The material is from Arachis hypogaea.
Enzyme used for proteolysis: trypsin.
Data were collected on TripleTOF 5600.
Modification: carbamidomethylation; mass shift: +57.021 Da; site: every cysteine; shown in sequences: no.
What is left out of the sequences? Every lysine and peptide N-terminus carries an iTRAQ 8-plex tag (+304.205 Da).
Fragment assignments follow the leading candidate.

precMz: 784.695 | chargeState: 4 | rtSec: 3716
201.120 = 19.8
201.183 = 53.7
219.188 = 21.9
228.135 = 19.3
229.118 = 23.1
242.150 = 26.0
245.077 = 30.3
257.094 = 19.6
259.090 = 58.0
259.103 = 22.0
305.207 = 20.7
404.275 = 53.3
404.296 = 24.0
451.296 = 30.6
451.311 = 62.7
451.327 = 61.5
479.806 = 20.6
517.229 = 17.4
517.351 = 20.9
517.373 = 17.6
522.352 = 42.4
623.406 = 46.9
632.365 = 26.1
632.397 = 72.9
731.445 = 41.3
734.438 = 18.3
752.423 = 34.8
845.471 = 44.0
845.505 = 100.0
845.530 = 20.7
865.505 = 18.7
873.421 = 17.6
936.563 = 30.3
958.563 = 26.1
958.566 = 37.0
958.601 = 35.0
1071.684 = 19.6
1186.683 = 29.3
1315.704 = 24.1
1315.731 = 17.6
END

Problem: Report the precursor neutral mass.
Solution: 3134.751 Da = 4 × (m/z − 1.00728).

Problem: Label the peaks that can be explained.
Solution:
845.51,b5
632.40,b3
451.31,y1
404.28,b1
623.41,y3
522.35,y2
958.60,b6
245.08,int DE
936.56,y6
1186.68,b8
242.15,int IQ
229.12,int LD
1071.68,b7
228.14,int NL
734.44,y4-18
517.37,b2
1315.73,b9

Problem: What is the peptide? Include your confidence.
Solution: VLDVNLLDEVIQVTSQEAIETAK
Reliability: 99%
Close rivals: -

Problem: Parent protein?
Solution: Tryptophan synthase beta chain-like PALP domain-containing protein (Ahy_A09g044331, A0A445BJV5), residues 360 to 382 (not unique: other genes encoding it, 2).